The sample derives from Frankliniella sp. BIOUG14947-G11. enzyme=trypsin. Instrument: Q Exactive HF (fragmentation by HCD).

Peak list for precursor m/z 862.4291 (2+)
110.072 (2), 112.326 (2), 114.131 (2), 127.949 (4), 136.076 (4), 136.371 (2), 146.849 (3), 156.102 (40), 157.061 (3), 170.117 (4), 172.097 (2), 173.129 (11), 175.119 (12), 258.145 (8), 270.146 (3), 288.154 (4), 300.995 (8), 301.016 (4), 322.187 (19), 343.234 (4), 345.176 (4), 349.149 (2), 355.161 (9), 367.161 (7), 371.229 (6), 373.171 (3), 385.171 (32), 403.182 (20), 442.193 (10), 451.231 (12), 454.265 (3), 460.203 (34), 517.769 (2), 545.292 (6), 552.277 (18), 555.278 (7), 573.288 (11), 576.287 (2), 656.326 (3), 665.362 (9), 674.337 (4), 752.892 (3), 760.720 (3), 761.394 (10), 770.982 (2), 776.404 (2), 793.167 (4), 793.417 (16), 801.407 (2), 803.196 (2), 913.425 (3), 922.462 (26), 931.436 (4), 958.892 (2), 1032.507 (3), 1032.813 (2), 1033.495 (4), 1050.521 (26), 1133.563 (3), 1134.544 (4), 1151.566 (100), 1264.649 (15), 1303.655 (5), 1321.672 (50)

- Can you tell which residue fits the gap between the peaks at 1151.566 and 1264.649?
  The distance between the peaks is 113.083, which fits the residue mass of leucine or isoleucine (L/I), 113.084.

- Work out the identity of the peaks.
  175.119 = y1 | 322.187 = y2 | 451.231 = y3 | 552.277 = y4 | 665.362 = y5 | 793.417 = y6 | 922.462 = y7 | 1050.521 = y8 | 1151.566 = y9 | 576.287 = y9 2+ | 1264.649 = y10 | 1321.672 = y11 | 761.394 = y12 2+ | 403.182 = b3 | 460.203 = b4 | 573.288 = b5 | 674.337 = b6 | 931.436 = b8 | 1032.507 = y8-H2O | 1033.495 = y8-NH3 | 1133.563 = y9-H2O | 1134.544 = y9-NH3 | 1303.655 = y11-H2O | 752.892 = y12-NH3 2+ | 385.171 = b3-H2O | 442.193 = b4-H2O | 555.278 = b5-H2O | 656.326 = b6-H2O | 913.425 = b8-H2O | 545.292 = a5 | 258.145 = internal K(+72.02)G | 270.146 = internal SK(+72.02)-H2O | 288.154 = internal SK(+72.02) | 345.176 = internal SK(+72.02)G | 371.229 = internal K(+72.02)GI

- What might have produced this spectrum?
  DSK(+72.02)GITQEQLTEFR, 0.90

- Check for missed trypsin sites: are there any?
  There are none.

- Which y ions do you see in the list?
  y1, y2, y3, y4, y5, y6, y7, y8, y9, y10, y11 and y12.